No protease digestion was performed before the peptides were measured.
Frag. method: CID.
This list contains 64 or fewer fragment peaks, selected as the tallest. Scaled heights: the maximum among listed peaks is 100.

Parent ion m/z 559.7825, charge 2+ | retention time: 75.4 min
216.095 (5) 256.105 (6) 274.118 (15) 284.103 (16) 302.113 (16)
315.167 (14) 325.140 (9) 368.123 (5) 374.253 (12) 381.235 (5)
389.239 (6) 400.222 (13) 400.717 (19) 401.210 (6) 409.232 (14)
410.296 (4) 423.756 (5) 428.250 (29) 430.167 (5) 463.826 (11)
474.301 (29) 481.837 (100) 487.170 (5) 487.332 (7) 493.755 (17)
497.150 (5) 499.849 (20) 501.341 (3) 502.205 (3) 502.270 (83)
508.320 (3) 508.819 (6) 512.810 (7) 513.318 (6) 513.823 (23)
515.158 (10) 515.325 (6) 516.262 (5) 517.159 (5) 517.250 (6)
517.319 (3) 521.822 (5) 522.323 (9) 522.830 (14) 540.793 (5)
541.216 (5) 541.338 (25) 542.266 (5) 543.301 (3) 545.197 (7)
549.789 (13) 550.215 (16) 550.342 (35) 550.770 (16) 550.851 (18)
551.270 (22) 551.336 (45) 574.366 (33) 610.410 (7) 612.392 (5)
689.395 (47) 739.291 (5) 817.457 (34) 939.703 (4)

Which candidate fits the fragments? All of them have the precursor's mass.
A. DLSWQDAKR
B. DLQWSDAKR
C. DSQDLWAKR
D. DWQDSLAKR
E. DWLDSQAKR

D

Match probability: 99%
Fragment annotation:
ion	m/z
a2	274.118
b2-H2O	284.103
b2	302.113
y3	374.253
y7-H2O(2+)	400.222
y7-NH3(2+)	400.717
y7(2+)	409.232
b3	430.167
y4	487.332
y8-NH3(2+)	493.755
y8(2+)	502.270
b4	545.197
precursor-H2O(2+)	550.770
precursor-NH3(2+)	551.270
y5	574.366
y6	689.395
y7	817.457